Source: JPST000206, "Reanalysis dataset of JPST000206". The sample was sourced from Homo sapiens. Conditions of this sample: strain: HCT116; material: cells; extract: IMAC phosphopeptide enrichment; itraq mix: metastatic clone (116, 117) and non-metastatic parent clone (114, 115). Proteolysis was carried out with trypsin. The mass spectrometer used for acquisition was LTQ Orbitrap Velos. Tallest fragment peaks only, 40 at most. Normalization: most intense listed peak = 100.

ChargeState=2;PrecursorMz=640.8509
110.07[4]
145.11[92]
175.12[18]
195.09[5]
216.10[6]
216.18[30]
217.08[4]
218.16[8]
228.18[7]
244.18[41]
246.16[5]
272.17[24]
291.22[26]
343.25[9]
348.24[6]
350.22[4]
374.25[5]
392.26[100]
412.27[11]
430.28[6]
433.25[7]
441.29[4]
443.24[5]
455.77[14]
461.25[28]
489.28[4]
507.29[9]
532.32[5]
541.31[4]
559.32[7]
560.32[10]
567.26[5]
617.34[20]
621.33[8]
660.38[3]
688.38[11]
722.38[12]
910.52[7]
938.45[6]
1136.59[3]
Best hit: [iTRAQ4plex]-VVSETNDTK[iTRAQ4plex]
Chance of being right: 0.99
Mods: an iTRAQ 4-plex tag on the N-terminus and an iTRAQ 4-plex tag on K9
Formula: C48[13C]6H93N13[15N]2O20
Calculated monoisotopic mass: 1279.6863 Da
Precursor error: +0.7 ppm
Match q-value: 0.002
From protein: Keratin, type I cytoskeletal 18 (KRT18, P05783)
Location: 418-426
Species: Homo sapiens
Marked peaks:
- cleaved tag, 145.11
- int TN, 216.10
- a1, 216.18
- int SE, 217.08
- b1, 244.18
- y1, 291.22
- b2, 343.25
- y2-H2O, 374.25
- y2, 392.26
- b3-H2O, 412.27
- b3, 430.28
- y3-H2O, 489.28
- y3, 507.29
- b4-H2O, 541.31
- b4, 559.32
- y4, 621.33
- y5, 722.38
- y7, 938.45